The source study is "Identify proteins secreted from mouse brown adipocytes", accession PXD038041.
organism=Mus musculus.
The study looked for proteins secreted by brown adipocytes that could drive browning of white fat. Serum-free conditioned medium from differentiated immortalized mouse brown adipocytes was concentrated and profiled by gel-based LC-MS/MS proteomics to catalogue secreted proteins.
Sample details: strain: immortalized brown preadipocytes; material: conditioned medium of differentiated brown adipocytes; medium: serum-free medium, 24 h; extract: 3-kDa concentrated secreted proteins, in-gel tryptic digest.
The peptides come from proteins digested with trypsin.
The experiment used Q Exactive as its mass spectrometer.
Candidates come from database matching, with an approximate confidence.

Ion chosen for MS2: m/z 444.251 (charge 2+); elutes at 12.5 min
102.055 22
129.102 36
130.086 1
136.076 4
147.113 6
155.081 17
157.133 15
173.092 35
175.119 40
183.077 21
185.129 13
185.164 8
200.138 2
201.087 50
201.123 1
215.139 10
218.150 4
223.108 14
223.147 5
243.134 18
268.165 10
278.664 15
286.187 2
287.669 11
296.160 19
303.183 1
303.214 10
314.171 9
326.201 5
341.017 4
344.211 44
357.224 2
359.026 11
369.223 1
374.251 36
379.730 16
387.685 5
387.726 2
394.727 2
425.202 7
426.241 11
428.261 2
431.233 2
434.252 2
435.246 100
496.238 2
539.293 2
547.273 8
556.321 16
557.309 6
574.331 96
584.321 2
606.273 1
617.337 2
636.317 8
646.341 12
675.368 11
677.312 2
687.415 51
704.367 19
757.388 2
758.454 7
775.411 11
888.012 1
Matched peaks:
175.119: y1
303.214: y2
374.251: y3
223.147: y4^2+
574.331: y5
287.669: y5^2+
687.415: y6
344.211: y6^2+
758.454: y7
379.730: y7^2+
201.087: b2
314.171: b3
286.187: y2-NH3
357.224: y3-NH3
428.261: y4-NH3
556.321: y5-H2O
557.309: y5-NH3
278.664: y5-H2O^2+
183.077: b2-H2O
296.160: b3-H2O
425.202: b4-H2O
496.238: b5-H2O
102.055: a1
173.092: a2
435.246: p-H2O^2+
157.133: int AL-CO
185.129: int AL
200.138: int AK
215.139: int LE-CO
243.134: int LE
Ranked matches:
1. EALEAAKR 99%
Intensity explained: 75%; Protein: Succinate--CoA ligase [GDP-forming] subunit beta, mitochondrial (Suclg2, Q9Z2I8); Taxon: Mus musculus